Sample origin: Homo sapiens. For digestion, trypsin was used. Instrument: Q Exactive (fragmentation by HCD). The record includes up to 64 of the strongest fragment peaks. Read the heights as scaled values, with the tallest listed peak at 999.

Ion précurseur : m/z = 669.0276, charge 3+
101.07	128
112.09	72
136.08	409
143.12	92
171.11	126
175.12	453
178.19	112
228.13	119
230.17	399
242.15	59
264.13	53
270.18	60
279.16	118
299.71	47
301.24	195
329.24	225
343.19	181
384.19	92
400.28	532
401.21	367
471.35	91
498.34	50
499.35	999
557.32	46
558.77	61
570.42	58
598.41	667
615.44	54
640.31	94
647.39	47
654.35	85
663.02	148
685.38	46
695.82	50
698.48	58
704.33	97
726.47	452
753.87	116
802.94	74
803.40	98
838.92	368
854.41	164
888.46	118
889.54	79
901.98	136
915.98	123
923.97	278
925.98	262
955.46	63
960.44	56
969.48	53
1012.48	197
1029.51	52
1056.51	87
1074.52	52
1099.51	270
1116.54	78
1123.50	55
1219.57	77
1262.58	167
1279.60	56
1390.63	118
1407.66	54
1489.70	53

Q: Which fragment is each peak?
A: 175.12: y1 +R | 401.21: y3 +PE | 557.32: y4 +R | 279.16: y4^2 | 685.38: y5 +Q | 343.19: y5^2 | 1029.51: y9 | 1116.54: y10 +S | 558.77: y10^2 | 1279.60: y11 +Y | 640.31: y11^2 | 1407.66: y12 +Q | 704.33: y12^2 | 753.87: y13^2 +V | 803.40: y14^2 +V | 838.92: y15^2 +A | 329.24: b1 +(+229.16)-V | 400.28: b2 +A | 499.35: b3 +V | 598.41: b4 +V | 726.47: b5 +Q | 889.54: b6 +Y | 802.94: b13^2 | 915.98: b15^2 +PE | 384.19: y3-17 | 854.41: y7-17 | 955.46: y8-17 | 1012.48: y9-17 | 1099.51: y10-17 | 1262.58: y11-17 | 1390.63: y12-17 | 695.82: y12-17^2 | 1489.70: y13-17 | 301.24: a1 | 471.35: a3 | 570.42: a4 | 698.48: a5 | 663.02: prec-18^3 | 143.12: internal AV-28 | 171.11: internal AV | 228.13: internal VQ | 270.18: internal AVV | 101.07: immonium Q | 112.09: immonium R-17 | 136.08: immonium Y | 230.17: intact tag

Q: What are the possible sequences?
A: (+229.16)-VAVVQYSGTGQ(+0.98)QRPER
P(correct): 0.90
Other possibilities: (+229.16)-VAVVQYSGTGQQ(+0.98)RPER (0.05)

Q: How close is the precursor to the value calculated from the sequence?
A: Expected m/z 669.0270; deviation +0.9 ppm.

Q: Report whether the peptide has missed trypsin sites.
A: No, none.

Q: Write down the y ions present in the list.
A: y1, y3, y4, y5, y9, y10, y11, y12, y13, y14 and y15.

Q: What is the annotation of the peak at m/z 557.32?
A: m/z 557.32 is y4: the last 4 residues (RPER), charge 1+.